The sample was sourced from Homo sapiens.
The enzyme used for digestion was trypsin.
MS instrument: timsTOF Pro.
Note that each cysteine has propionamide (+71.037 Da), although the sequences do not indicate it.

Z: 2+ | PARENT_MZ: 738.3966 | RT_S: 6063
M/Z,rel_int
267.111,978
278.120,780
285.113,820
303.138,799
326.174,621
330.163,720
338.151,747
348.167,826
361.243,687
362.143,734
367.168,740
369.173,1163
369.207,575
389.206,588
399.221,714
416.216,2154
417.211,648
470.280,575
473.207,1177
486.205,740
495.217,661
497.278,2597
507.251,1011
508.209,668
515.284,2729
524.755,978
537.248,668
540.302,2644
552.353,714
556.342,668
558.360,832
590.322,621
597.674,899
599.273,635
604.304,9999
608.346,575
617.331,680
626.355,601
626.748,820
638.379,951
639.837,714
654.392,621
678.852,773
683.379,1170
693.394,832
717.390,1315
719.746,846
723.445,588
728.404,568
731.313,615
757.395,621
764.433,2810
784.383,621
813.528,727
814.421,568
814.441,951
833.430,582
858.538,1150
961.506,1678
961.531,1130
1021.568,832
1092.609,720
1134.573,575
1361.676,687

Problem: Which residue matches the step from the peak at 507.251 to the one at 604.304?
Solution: The gap equals 97.053 and corresponds to proline (P), which has a residue mass of 97.053.

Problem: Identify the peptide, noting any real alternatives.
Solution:
#1 NSTIVFPLPIDM(ox)L [probable]
#2 NSTIVFPLP(ox)IDML [outside chance]

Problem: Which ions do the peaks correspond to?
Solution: 326.174 (int(PID)); 416.216 (b(4)); 473.207 (int(PIDM(ox))); 497.278 (b(5)-H2O); 507.251 (y(4)); 515.284 (b(5)); 540.302 (y(5)-CH4SO); 604.304 (y(5)); 717.390 (y(6)); 814.441 (y(7)); 961.506 (y(8))

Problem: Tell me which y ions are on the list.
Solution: y4, y5, y6, y7 and y8.

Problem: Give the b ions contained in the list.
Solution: b4 and b5.

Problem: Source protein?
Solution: Stomatin (STOM, P27105), residues 264 to 276.

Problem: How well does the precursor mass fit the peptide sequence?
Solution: The error is +3.0 ppm, given a calculated m/z of 738.3944.